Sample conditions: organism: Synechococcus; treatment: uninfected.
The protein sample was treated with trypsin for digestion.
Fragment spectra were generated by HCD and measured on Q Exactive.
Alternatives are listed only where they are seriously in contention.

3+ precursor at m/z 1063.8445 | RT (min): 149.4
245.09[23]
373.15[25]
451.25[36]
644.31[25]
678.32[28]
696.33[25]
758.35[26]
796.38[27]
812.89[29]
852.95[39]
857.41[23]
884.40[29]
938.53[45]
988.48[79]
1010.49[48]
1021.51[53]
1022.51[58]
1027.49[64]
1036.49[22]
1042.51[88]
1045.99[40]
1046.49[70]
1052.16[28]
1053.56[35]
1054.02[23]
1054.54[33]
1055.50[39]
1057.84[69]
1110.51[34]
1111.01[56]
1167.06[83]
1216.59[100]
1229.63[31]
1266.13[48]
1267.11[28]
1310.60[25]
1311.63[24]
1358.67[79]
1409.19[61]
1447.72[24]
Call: M(ox)PQTGQVVLEDGVEVGC(cam)GSTIDRPSVGETR
Estimated confidence: 0.90
Competing matches: none
Modifications: oxidation on M1 and carbamidomethylation on C17
Monoisotopic mass: 3188.5078 Da
Precursor mass error: +1.2 ppm
Share of listed intensity explained: 56%
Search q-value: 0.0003
Precursor neutral mass: 3188.512 Da
Labelled peaks:
y8(2+): 451.25
y15(2+): 796.38
y19(2+): 988.48
y20(2+): 1045.99
y21(2+): 1110.51
y22(2+): 1167.06
y23(2+): 1216.59
y24(2+): 1266.13
y26(2+): 1358.67
y27(2+): 1409.19
b2: 245.09
b3: 373.15
b7: 758.35
b8: 857.41
p-64(3+): 1042.51
p-18(3+): 1057.84
y20(2+) iso1: 1046.49
y21(2+) iso1: 1111.01